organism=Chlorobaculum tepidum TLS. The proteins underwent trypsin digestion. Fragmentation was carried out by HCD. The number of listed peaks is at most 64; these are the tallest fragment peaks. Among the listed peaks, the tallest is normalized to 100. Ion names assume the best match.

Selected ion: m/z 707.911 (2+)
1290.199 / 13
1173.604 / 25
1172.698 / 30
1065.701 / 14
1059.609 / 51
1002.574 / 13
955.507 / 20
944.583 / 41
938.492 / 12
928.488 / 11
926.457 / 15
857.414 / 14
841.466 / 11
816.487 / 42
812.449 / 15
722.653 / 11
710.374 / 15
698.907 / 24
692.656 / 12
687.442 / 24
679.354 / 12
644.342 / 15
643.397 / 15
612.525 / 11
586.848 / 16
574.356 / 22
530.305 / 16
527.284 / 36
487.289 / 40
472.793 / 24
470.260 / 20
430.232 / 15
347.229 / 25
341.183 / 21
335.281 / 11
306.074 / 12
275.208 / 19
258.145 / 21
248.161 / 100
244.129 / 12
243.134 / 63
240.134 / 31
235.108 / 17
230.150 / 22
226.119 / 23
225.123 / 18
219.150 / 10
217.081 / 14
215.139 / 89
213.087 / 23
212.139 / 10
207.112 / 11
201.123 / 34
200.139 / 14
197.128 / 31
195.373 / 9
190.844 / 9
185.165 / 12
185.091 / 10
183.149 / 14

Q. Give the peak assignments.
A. 248.16 y2 +TK | 347.23 y3 +V | 574.36 y5 +NL | 687.44 y6 +I | 816.49 y7 +E | 944.58 y8 +K | 472.79 y8²⁺ | 1059.61 y9 +D | 530.31 y9²⁺ | 1172.70 y10 +L | 586.85 y10²⁺ | 243.13 b2 +EL | 841.47 b7 | 955.51 b8 +N | 230.15 y2-H2O | 225.12 b2-H2O | 710.37 b6-H2O | 938.49 b8-NH3 | 215.14 a2 | 698.91 parent-H2O²⁺ | 201.12 internal VT | 240.13 internal KE-H2O | 244.13 internal DK | 258.15 internal KE | 470.26 internal EINL

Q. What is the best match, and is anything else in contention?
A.
1. ELLDKEINLVTK (very strong, 99%)

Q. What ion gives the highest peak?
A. That's y2 at m/z 248.161, in other words the last 2 residues (TK), charge 1+.

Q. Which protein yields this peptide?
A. Uncharacterized protein (CT1445, Q8KCH6), residues 18 to 29.